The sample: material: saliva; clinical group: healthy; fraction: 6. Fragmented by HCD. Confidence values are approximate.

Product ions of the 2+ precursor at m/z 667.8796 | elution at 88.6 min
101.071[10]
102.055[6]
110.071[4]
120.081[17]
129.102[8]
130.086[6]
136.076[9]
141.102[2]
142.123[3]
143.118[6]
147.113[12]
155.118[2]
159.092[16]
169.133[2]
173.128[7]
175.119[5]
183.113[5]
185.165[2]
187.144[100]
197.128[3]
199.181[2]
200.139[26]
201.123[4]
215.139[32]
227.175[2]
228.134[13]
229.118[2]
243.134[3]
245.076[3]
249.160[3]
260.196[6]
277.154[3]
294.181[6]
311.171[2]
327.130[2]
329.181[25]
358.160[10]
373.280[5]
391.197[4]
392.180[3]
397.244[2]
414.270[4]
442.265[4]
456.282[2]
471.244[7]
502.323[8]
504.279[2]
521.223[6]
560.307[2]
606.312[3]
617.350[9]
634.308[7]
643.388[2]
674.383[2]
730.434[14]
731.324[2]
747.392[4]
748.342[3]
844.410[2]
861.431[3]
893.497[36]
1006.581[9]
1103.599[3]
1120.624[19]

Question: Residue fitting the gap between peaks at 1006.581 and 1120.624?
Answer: The spacing comes out at 114.043. That corresponds to asparagine (N), residue mass 114.043.

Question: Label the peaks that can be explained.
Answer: 102.06 = imm. E; 129.10 = y1-18; 130.09 = y1-17; 136.08 = imm. Y; 147.11 = y1; 187.14 = a2; 197.13 = b2-18; 199.18 = int. LI-28; 200.14 = int. LN-28; 201.12 = int. LD-28; 215.14 = b2; 227.18 = int. LI; 228.13 = int. LN; 229.12 = int. LD; 243.13 = int. EL; 245.08 = int. DE; 249.16 = int. IY-28; 260.20 = y2; 277.15 = int. IY; 311.17 = b3-18; 329.18 = b3; 358.16 = int. LDE; 373.28 = y3; 391.20 = int. NIY; 392.18 = int. YLD; 414.27 = a4; 442.27 = b4; 471.24 = int. LDEL; 502.32 = y4; 504.28 = int. LNIY; 521.22 = int. YLDE; 617.35 = y5; 730.43 = y6; 893.50 = y7; 1006.58 = y8; 1103.60 = y9-17; 1120.62 = y9

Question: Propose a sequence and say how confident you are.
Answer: TLNIYLDELIK, probability 99%

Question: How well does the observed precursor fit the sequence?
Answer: The calculated value is m/z 667.8819, and the resulting error is -3.5 ppm.

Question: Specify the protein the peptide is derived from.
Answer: Alpha-2-macroglobulin-like protein 1 (A2ML1, A8K2U0), residues 1400 to 1410.

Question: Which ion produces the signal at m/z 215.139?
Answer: The peak at m/z 215.139 belongs to b2, i.e. the first 2 residues (TL), charge 1+.

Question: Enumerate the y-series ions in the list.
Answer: y1, y2, y3, y4, y5, y6, y7, y8 and y9.